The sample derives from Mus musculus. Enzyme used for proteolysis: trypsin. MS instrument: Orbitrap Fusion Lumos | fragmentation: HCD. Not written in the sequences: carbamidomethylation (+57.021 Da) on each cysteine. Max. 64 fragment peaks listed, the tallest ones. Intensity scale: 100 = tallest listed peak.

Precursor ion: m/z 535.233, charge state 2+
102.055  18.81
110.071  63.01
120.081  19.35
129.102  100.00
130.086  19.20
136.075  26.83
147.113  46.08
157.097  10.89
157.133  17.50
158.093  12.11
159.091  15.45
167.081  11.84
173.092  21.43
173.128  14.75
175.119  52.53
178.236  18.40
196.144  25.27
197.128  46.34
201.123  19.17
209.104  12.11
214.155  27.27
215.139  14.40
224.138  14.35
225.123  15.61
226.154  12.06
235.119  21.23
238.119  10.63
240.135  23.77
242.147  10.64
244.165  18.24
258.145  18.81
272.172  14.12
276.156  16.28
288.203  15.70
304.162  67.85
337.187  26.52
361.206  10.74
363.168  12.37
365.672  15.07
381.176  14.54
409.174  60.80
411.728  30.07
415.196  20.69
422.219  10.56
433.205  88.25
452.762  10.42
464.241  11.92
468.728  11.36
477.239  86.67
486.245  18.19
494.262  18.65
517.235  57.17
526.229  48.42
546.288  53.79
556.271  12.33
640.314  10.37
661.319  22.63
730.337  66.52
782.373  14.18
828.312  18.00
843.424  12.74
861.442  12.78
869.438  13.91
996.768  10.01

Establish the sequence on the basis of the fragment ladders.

Taking the precursor at m/z 535.233 with its charge of 2+, we get a neutral mass of 1068.451 Da.

Beginning at water plus a proton (19.018), read the y ions from the C-terminus:
y1 175.119: +156.101 = R
y2 304.162: +129.043 = E
y3 433.205: +129.043 = E
y4 546.288: +113.083 = L/I
y5 661.319: +115.031 = D
y6 828.312: +166.993 = S(+79.97)
From the end of the y ladder to the whole peptide (MH+): 241.15 = a gap that may be L/I + Q (this step gives no order)

The steps fix <gap 241.15>S(ph)DLEER, where a mass stands for residues that they leave open. L is written for L/I.

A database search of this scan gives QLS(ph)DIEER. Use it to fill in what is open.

241.15: QL, 241.143 by calculation
Peptide mass: 1068.449 Da (calculated).

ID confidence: very strong, 99%
Matched peaks: 433.205 y3, 304.162 y2, 730.337 y6-H3PO4, 546.288 y4, 175.119 y1, 526.229 p-H2O++, 214.155 a2, 661.319 y5, 415.196 y3-H2O, 102.055 immonium E, 486.245 p-H3PO4++, 828.312 y6, 225.123 b2-NH3, 365.672 y6-H3PO4++, 224.138 b2-H2O, 843.424 y7-H3PO4, 158.093 y1-NH3, 242.147 b2, 422.219 y7-H3PO4++